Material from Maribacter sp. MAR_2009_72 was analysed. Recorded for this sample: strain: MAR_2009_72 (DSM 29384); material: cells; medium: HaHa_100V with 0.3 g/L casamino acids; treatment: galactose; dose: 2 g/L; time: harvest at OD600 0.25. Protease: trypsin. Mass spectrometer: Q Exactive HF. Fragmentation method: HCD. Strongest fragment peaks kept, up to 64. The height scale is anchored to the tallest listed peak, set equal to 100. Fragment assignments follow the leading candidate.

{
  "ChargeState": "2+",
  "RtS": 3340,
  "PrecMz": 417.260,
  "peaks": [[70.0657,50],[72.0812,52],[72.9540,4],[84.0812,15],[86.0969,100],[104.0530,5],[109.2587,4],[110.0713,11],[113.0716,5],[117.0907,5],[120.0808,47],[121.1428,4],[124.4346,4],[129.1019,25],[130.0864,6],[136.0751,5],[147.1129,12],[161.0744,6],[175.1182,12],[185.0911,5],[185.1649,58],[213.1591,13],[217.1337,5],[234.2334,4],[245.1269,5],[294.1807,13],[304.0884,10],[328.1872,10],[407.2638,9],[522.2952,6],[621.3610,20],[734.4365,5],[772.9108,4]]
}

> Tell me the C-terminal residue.
K, that is, lysine.

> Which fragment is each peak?
86.0969 imm L/I
185.1649 a2
72.0812 imm V
120.0808 imm F
129.1019 y1-H2O
621.3610 y5
84.0812 imm K-NH3
213.1591 b2
294.1807 y2
147.1129 y1
328.1872 internal IVD
407.2638 y3
522.2952 y4
130.0864 y1-NH3
734.4365 y6

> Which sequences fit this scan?
- VIVDIFK | very high

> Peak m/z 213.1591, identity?
m/z 213.1591: b2, the first 2 residues (VI), charge 1+.